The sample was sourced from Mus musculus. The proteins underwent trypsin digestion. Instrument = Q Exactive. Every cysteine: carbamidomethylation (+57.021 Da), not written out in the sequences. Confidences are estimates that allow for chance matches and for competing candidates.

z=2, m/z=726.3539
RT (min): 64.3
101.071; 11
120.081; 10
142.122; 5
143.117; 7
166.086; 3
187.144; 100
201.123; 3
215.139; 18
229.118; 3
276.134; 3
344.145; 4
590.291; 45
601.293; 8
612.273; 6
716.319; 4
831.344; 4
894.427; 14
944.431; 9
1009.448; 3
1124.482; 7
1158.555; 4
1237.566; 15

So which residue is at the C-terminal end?
F = phenylalanine.

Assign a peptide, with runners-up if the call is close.
TILDDLRTDDQF
ID confidence: 99%
Could also be: nothing close

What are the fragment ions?
187.144 a2; 215.139 b2; 1237.566 y10; 894.427 y7; 101.071 imm. Q; 120.081 imm. F; 1124.482 y9; 344.145 int. LDD; 1158.555 b10; 201.123 int. LD-CO; 1009.448 y8; 229.118 int. LD; 166.086 y1; 276.134 y2-H2O